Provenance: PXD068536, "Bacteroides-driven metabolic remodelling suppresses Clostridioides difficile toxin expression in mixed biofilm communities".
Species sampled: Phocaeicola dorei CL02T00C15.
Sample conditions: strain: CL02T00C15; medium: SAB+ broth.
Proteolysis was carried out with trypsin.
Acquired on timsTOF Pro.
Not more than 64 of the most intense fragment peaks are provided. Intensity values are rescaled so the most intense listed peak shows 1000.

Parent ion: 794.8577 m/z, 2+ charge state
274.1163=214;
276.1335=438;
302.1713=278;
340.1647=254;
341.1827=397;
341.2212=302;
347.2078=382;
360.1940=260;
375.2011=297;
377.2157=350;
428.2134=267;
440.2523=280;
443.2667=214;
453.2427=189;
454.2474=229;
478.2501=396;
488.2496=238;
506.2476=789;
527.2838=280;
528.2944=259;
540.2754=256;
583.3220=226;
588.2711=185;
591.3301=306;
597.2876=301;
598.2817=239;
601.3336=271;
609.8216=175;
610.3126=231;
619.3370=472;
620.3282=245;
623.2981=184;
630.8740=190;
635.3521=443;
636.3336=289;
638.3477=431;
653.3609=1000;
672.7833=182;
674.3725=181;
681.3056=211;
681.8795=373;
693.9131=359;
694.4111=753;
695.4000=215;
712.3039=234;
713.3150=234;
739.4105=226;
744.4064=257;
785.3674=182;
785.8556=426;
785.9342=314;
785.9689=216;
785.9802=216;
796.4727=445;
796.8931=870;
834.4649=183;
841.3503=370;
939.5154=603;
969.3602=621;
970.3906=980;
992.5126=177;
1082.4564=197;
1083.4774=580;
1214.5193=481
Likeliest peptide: AFGVMIEEDGMAYR (0.99)
Formula: C69H105N17O22S2 | Precursor error: -3.3 ppm | Share of listed intensity explained: 30% | Cleavages seen: 7 of 13 | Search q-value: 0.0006 | Observed mass: 1587.701 Da | Stretches of unproven order: A1-G3, G10-R14
Peak assignments:
274.1163=214 = ?;
276.1335=438 = b3;
302.1713=278 = ?;
340.1647=254 = ?;
341.1827=397 = ?;
341.2212=302 = ?;
347.2078=382 = a4;
360.1940=260 = ?;
375.2011=297 = b4;
377.2157=350 = ?;
428.2134=267 = ?;
440.2523=280 = ?;
443.2667=214 = ?;
453.2427=189 = ?;
454.2474=229 = ?;
478.2501=396 = a5;
488.2496=238 = ?;
506.2476=789 = b5;
527.2838=280 = ?;
528.2944=259 = ?;
540.2754=256 = ?;
583.3220=226 = ?;
588.2711=185 = ?;
591.3301=306 = a6;
597.2876=301 = y5;
598.2817=239 = ?;
601.3336=271 = ?;
609.8216=175 = ?;
610.3126=231 = ?;
619.3370=472 = b6;
620.3282=245 = ?;
623.2981=184 = ?;
630.8740=190 = ?;
635.3521=443 = ?;
636.3336=289 = ?;
638.3477=431 = ?;
653.3609=1000 = ?;
672.7833=182 = ?;
674.3725=181 = ?;
681.3056=211 = ?;
681.8795=373 = ?;
693.9131=359 = ?;
694.4111=753 = ?;
695.4000=215 = ?;
712.3039=234 = y6;
713.3150=234 = ?;
739.4105=226 = ?;
744.4064=257 = ?;
785.3674=182 = ?;
785.8556=426 = precursor-H2O++;
785.9342=314 = ?;
785.9689=216 = ?;
785.9802=216 = ?;
796.4727=445 = ?;
796.8931=870 = ?;
834.4649=183 = ?;
841.3503=370 = y7;
939.5154=603 = ?;
969.3602=621 = ?;
970.3906=980 = y8;
992.5126=177 = ?;
1082.4564=197 = ?;
1083.4774=580 = y9;
1214.5193=481 = y10